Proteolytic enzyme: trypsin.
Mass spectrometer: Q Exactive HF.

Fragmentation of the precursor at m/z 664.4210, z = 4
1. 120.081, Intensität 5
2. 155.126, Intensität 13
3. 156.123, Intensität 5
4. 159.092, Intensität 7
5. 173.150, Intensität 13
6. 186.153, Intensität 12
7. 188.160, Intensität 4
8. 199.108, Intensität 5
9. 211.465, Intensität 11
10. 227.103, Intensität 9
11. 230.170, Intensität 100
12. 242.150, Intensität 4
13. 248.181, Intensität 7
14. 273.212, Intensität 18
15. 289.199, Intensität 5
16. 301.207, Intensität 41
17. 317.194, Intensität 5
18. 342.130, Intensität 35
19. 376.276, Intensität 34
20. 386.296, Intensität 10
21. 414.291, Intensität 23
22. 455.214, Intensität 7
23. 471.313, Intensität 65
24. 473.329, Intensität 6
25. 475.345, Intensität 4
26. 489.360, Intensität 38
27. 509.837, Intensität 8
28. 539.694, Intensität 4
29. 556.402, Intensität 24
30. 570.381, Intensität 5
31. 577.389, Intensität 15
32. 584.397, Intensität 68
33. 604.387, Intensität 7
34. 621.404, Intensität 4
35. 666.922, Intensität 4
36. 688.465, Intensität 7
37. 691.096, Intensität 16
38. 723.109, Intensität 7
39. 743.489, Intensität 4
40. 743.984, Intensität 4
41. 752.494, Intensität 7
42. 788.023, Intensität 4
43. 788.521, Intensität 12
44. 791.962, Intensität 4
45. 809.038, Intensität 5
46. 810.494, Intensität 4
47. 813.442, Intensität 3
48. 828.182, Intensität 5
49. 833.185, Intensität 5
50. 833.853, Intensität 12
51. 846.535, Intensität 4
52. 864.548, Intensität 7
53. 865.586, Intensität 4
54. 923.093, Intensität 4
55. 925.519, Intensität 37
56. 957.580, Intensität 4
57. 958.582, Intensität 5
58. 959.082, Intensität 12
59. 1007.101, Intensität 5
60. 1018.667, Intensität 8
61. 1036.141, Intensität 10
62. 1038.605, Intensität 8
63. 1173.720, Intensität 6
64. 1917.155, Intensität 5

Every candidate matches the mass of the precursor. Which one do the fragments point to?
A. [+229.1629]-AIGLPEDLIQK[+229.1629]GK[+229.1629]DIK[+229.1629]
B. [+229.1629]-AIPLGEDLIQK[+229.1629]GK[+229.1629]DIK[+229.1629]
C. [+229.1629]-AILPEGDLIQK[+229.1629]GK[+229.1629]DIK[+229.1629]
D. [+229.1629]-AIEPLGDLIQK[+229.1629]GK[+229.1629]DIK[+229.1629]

A = [+229.1629]-AIGLPEDLIQK[+229.1629]GK[+229.1629]DIK[+229.1629].

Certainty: 99%
Annotation: 199.108 int PE-CO, 227.103 int PE, 230.170 tag ion, 242.150 int IQ, 273.212 a(1), 301.207 b(1), 342.130 int PED, 376.276 y(1), 386.296 a(2), 414.291 b(2), 455.214 int LPED, 471.313 b(3), 489.360 y(2), 509.837 y(5)(2+), 539.694 y(8)(3+), 556.402 a(4), 577.389 y(9)(3+), 584.397 b(4), 604.387 y(3), 688.465 y(6)(2+), 691.096 y(12)(3+), 743.489 y(7)-H2O(2+), 743.984 y(7)-NH3(2+), 752.494 y(7)(2+), 809.038 y(8)(2+), 810.494 b(6), 865.586 y(9)(2+), 923.093 y(10)(2+), 925.519 b(7), 1018.667 y(5), 1036.141 y(12)(2+), 1038.605 b(8)